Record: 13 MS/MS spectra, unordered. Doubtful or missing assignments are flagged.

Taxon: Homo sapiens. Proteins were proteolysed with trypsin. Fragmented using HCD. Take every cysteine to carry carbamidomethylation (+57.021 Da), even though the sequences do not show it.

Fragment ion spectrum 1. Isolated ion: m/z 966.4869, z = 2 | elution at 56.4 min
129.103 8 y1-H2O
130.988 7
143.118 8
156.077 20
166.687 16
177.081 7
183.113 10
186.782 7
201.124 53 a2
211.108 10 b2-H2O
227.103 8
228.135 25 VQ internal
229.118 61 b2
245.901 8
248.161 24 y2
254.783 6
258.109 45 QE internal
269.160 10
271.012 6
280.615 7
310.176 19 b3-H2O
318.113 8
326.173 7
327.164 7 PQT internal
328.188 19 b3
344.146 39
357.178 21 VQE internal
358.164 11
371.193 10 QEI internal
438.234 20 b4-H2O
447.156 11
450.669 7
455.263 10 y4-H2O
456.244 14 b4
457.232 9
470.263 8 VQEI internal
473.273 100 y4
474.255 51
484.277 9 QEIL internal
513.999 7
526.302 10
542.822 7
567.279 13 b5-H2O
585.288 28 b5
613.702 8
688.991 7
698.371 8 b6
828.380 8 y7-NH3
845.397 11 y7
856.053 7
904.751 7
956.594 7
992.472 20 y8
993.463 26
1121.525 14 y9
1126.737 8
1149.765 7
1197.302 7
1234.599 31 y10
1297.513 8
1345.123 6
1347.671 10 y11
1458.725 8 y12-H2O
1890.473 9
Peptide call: EVVQEILQ[Deamidated]FQEDPQTK
How sure: 0.98
Alternatives: -
Monoisotopic mass: 1930.9524 Da | Cleavages seen: 10 of 15 | Protein: Periplakin (PPL, O60437) | Residues: 1290-1305

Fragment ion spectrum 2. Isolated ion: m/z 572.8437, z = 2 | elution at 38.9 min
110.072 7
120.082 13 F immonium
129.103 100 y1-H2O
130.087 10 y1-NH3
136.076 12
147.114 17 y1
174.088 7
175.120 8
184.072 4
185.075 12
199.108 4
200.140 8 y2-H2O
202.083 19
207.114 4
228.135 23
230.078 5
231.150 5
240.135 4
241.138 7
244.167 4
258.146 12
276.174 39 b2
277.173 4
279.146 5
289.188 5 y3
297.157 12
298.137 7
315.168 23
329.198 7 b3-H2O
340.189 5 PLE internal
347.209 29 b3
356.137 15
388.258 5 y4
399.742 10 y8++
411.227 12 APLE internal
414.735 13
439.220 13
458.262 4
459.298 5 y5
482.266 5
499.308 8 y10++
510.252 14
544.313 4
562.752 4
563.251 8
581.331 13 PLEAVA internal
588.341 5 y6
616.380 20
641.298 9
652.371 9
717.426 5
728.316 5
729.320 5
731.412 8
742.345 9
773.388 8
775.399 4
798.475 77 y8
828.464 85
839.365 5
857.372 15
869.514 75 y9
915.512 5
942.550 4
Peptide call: FKAPLEAVAAK
How sure: 0.99
Alternatives: -
Monoisotopic mass: 1143.6652 Da | Cleavages seen: 8 of 10 | Protein: Secretoglobin family 1D member 1 (SCGB1D1, O95968) | Residues: 49-59

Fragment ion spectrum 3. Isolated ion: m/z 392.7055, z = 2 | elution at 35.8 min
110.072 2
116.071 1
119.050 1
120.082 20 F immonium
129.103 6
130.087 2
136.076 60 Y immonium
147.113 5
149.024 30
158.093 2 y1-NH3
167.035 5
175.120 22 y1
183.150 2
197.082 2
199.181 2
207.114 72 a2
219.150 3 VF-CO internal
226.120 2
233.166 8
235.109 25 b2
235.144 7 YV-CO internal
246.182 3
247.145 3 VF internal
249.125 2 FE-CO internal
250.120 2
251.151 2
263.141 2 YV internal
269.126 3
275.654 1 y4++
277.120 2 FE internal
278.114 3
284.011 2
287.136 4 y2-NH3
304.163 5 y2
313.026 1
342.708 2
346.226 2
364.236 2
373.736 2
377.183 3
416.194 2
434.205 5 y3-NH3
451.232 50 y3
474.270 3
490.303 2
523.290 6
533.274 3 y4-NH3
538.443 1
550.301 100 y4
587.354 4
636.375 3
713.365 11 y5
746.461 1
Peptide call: AYVFER
How sure: 0.99
Alternatives: -
Monoisotopic mass: 783.3915 Da | Cleavages seen: 5 of 5 | Protein: Lysosome membrane protein 2 (SCARB2, Q14108) | Residues: 116-121

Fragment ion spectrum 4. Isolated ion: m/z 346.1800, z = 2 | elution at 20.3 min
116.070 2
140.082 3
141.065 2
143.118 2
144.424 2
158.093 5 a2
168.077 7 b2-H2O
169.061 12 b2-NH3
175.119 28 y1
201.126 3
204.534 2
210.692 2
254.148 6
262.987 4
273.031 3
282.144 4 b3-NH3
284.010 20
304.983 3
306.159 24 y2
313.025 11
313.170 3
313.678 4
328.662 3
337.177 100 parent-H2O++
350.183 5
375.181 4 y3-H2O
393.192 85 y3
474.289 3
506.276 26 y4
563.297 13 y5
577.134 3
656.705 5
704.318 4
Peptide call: QGLSMR
How sure: 0.90
Alternatives: -
Monoisotopic mass: 690.3483 Da | Cleavages seen: 5 of 5

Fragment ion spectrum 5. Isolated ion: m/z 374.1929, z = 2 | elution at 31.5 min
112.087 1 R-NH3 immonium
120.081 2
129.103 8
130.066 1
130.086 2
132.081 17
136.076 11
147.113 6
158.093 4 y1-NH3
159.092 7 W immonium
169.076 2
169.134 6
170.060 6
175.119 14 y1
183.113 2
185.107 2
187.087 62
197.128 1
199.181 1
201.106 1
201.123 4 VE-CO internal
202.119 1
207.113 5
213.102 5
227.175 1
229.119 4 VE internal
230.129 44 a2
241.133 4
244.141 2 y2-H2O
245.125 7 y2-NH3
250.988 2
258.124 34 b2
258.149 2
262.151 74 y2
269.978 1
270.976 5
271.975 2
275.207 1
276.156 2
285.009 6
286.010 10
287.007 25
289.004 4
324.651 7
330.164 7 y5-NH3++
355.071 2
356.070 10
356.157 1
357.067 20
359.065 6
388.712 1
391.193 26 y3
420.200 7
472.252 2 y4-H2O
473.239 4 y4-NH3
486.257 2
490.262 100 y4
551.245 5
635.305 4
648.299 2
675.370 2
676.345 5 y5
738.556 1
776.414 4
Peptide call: AWVESR
How sure: 0.99
Alternatives: -
Monoisotopic mass: 746.3711 Da | Cleavages seen: 5 of 5 | Protein: Calcyclin-binding protein (CACYBP, Q9HB71) | Residues: 213-218

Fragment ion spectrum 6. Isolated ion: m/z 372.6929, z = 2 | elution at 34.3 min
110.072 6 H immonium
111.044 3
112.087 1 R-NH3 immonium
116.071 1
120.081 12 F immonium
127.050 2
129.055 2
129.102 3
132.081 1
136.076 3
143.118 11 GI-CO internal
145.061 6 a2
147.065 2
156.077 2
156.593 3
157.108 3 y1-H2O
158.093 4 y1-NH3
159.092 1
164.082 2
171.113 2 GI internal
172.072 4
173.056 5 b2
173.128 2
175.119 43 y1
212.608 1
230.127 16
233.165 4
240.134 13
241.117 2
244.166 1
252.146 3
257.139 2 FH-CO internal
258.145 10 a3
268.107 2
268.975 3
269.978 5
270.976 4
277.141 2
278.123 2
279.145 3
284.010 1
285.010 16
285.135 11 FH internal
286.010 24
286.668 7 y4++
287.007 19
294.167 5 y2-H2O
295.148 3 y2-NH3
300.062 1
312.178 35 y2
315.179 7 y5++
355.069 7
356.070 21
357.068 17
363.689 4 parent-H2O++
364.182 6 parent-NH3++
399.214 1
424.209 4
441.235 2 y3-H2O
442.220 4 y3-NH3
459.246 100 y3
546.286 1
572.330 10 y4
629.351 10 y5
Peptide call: N[Deamidated]GIFHR
How sure: 0.99
Alternatives: -
Monoisotopic mass: 743.3715 Da | Cleavages seen: 5 of 5 | Protein: MAPK/MAK/MRK overlapping kinase (MOK, Q9UQ07) | Residues: 122-127

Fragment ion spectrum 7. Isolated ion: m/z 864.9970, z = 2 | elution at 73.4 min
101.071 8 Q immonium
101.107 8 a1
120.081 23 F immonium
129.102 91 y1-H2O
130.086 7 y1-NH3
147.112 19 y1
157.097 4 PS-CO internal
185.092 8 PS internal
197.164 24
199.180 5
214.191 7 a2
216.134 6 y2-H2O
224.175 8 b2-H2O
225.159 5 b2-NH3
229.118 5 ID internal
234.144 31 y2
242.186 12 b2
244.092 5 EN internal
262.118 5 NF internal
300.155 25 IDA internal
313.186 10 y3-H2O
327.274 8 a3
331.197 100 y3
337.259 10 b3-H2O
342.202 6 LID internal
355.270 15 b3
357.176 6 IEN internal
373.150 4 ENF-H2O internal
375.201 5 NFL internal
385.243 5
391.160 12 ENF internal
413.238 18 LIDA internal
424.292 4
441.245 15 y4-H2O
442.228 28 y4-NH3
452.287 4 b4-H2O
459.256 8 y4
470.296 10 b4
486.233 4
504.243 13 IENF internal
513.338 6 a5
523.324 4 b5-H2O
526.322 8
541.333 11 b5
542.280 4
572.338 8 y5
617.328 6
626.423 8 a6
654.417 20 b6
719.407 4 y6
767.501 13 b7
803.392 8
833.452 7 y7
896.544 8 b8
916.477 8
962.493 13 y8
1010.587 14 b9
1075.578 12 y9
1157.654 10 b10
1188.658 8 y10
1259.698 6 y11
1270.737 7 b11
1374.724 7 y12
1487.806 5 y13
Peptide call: KLIDALIENFLQPSK
How sure: 0.99
Alternatives: -
Monoisotopic mass: 1727.9822 Da | Cleavages seen: 13 of 14 | Protein: Glucose 1,6-bisphosphate synthase (PGM2L1, Q6PCE3) | Residues: 600-614

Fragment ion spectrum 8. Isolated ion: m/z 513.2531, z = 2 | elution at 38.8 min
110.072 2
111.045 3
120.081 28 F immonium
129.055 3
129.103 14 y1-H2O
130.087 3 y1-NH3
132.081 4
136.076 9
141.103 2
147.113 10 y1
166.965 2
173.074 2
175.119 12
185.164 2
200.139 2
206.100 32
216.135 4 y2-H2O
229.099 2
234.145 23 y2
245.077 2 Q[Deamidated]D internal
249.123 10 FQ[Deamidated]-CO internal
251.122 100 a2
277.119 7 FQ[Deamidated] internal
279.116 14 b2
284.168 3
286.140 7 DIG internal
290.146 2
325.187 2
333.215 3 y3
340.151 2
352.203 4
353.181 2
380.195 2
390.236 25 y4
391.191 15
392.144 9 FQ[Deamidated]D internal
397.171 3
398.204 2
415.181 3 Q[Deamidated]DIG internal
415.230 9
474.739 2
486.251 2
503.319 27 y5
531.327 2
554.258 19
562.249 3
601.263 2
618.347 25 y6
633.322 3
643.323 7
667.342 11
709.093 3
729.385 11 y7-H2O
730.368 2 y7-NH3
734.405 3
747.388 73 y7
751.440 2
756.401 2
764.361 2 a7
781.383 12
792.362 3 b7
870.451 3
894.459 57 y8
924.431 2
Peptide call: MFQ[Deamidated]DIGVSK
How sure: 0.99
Alternatives: -
Monoisotopic mass: 1024.4899 Da | Cleavages seen: 8 of 8 | Protein: Cullin-1 (CUL1, Q13616) | Residues: 507-515

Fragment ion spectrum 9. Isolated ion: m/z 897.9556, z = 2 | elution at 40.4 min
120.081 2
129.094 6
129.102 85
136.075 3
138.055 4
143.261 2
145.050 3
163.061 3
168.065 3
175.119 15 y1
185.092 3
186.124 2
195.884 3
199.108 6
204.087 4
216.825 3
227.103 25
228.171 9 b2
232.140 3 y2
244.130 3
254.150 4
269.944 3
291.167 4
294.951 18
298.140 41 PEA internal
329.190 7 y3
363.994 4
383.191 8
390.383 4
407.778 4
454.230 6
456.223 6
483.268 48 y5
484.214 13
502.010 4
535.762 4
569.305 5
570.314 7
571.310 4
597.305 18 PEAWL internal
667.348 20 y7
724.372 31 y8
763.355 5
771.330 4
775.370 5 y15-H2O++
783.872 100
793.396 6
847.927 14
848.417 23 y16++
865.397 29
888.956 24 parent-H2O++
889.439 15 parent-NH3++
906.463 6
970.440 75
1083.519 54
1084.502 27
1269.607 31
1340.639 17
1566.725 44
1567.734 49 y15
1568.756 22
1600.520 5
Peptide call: VKPEAWLSCGPSPGPGR
How sure: 0.99
Alternatives: -
Monoisotopic mass: 1793.8883 Da | Cleavages seen: 8 of 16 | Protein: T-cell surface glycoprotein CD1e, membrane-associated (CD1E, P15812) | Residues: 209-225

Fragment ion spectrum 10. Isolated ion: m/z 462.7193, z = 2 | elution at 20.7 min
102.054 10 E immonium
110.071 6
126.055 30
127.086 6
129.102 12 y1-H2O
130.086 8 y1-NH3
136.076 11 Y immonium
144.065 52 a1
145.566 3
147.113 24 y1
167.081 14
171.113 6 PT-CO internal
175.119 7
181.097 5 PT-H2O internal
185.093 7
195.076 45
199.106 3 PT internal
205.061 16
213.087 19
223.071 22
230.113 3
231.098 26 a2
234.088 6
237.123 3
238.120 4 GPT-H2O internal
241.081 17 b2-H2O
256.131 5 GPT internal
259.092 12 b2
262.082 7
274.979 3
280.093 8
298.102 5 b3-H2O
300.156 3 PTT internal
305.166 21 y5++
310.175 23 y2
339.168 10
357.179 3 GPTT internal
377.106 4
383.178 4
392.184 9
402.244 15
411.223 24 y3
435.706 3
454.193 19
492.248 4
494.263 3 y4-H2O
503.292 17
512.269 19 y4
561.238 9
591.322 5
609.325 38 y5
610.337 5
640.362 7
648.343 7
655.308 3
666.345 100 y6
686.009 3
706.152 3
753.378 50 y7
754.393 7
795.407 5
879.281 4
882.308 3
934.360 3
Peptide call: [Acetyl]-ESGPTTYK
How sure: 0.99
Alternatives: -
Monoisotopic mass: 923.4236 Da | Cleavages seen: 7 of 7

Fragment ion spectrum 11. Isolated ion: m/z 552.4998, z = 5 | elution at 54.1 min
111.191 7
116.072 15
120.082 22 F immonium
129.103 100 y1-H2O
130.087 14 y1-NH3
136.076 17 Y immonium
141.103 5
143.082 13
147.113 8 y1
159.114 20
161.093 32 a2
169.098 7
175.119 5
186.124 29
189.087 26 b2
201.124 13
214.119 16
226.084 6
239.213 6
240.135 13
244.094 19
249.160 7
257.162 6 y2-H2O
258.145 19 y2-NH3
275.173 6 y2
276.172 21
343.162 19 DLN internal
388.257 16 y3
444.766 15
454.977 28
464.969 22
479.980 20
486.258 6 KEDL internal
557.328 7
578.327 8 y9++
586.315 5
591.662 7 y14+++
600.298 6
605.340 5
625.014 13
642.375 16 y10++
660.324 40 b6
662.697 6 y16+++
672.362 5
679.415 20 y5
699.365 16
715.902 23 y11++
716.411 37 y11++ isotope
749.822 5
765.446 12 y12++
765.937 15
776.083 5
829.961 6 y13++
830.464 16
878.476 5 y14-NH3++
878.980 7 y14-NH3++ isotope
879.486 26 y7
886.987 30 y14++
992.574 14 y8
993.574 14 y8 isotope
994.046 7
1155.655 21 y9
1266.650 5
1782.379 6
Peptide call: TSVKEDLNVNEVFKYLAEKYLQK
How sure: 0.99
Alternatives: -
Monoisotopic mass: 2757.4589 Da | Cleavages seen: 15 of 22 | Protein: Ras-related protein Rab-23 (RAB23, Q9ULC3) | Residues: 150-172

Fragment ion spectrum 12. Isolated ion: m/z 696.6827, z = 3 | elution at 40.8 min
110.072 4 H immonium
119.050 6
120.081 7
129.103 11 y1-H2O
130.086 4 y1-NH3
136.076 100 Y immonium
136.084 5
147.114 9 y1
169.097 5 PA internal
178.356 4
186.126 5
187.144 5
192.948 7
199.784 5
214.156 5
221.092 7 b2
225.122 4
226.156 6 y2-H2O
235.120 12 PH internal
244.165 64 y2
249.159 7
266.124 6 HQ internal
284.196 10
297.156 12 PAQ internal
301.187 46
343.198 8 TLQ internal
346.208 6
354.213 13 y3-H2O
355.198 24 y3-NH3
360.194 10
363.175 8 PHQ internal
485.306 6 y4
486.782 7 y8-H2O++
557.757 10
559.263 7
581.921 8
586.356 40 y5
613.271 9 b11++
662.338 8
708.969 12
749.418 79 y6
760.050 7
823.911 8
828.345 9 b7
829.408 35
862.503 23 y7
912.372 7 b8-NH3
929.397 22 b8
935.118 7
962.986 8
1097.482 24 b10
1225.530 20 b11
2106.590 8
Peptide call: YGMNPHQTPAQLYTLQPK selected as M+1
How sure: 0.90
Alternatives: -
Monoisotopic mass: 2086.0306 Da | Cleavages seen: 10 of 17 | Protein: Bifunctional purine biosynthesis protein ATIC (ATIC, P31939) | Residues: 208-225

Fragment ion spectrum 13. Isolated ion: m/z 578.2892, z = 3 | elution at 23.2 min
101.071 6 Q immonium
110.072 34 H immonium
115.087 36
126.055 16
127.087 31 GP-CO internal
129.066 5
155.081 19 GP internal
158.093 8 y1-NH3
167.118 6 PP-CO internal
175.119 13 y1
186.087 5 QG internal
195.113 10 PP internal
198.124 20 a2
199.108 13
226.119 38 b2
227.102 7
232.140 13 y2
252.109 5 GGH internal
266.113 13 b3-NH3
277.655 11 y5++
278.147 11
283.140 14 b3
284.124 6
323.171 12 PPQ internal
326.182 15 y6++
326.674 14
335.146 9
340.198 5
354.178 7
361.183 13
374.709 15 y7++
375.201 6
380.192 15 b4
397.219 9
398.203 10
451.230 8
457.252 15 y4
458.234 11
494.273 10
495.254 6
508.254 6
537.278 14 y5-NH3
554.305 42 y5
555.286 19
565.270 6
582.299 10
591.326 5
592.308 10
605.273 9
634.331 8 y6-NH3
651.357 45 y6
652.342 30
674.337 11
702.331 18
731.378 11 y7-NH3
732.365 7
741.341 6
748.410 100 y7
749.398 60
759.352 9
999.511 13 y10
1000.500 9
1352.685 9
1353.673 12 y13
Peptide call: PQGPPQQ[Deamidated]GGHPPPPQGR
How sure: 0.45
Alternatives: PQGPPQ[Deamidated]QGGHPPPPQGR, probability 0.40; PQGPPQQGGHPPPPQ[Deamidated]GR, probability 0.05
Same sequence; the site is what is uncertain.
Protein: Salivary acidic proline-rich phosphoprotein 1/2 (PRH1, P02810) | Residues: 91-107